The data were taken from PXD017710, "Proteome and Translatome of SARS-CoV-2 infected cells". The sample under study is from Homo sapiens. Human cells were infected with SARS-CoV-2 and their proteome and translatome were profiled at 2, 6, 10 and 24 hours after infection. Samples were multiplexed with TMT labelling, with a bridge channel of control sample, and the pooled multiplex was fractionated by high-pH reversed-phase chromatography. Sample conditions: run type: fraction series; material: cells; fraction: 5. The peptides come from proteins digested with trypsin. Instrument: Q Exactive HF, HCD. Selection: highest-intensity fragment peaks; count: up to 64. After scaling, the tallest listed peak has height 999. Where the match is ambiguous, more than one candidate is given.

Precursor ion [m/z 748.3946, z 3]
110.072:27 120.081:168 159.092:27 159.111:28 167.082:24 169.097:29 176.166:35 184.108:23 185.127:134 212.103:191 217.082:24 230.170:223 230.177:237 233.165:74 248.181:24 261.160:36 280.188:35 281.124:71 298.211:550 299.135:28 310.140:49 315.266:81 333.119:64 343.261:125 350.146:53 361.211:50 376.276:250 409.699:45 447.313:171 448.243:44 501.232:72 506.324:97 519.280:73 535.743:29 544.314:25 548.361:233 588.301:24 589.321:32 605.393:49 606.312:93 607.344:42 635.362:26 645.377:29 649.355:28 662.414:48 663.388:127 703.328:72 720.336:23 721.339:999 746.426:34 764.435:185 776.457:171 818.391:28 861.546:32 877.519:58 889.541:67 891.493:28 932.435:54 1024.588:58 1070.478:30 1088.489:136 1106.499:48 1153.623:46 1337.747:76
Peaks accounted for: 376.276 [y1+], 447.313 [y2+], 548.361 [y3+], 663.388 [y4+], 764.435 [y5+], 877.519 [y6+], 1024.588 [y7+], 361.211 [b1+], 448.243 [b2+], 519.280 [b3+], 606.312 [b4+], 721.339 [b5+], 818.391 [b6+], 932.435 [b7+], 1106.499 [b9+], 645.377 [y4-H2O+], 746.426 [y5-H2O+], 588.301 [b4-H2O+], 703.328 [b5-H2O+], 1088.489 [b9-H2O+], 184.108 [internal PN-CO], 212.103 [internal PN], 217.082 [internal TD], 233.165 [internal IF-CO], 261.160 [internal IF], 281.124 [internal PNS-H2O], 299.135 [internal PNS], 120.081 [imm F], 230.170 [intact tag]
Possible identities:
1) [TMT6plex]-MSASDPNSSIFLTDTAK[TMT6plex] (prob. 0.99)
Mods: a TMT 6/10/11-plex tag on the N-terminus and a TMT 6/10/11-plex tag on K17; Theoretical neutral mass: 2242.1557 Da; Precursor mass error: +2.8 ppm; Cleavages seen: 15 of 16; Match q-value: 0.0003; Taxon: Homo sapiens; Observed mass: 2242.162 Da; Order taken from the database: none